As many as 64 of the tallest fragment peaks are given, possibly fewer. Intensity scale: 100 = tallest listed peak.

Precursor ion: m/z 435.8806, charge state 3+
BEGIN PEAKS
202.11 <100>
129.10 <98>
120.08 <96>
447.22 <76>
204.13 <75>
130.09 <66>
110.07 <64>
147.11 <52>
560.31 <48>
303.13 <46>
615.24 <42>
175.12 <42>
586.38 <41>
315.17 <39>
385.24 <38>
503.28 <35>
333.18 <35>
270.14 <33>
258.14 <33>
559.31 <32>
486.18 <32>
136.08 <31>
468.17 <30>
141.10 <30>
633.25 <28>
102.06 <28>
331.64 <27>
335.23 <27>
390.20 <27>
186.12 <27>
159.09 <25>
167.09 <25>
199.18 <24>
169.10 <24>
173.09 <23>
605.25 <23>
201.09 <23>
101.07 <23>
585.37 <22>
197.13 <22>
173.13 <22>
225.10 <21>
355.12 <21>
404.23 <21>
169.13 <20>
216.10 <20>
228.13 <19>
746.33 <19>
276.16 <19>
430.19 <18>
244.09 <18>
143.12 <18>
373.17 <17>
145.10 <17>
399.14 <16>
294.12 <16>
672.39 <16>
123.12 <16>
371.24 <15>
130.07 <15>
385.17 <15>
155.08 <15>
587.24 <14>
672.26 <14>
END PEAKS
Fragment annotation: 129.10 (y1-H2O), 120.08 (imm(F)), 447.22 (y3), 130.09 (y1-NH3), 110.07 (imm(H)), 147.11 (y1), 560.31 (y4), 615.24 (b5-H2O), 315.17 (y2-H2O), 333.18 (y2), 486.18 (b4), 468.17 (b4-H2O), 633.25 (b5), 167.09 (y2^2), 605.25 (a5), 746.33 (b6), 430.19 (y3-NH3), 399.14 (b3)
Proposed sequence: TC(+57.02)HSFIINE(+57.02)K (moderate, 70%)
Measured neutral mass: 1304.620 Da

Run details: The specimen is from Homo sapiens. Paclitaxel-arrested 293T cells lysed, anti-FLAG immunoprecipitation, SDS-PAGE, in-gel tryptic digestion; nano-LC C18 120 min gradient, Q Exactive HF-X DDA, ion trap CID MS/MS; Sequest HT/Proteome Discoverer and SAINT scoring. The sample: strain: HEK293T; material: cells; treatment: paclitaxel (mitotic arrest); time: mitosis; medium: DMEM with 10% fetal bovine serum; extract: anti-FLAG immunoprecipitation, in-gel digest. Proteins were cut into peptides with trypsin. The fragmentation method was HCD.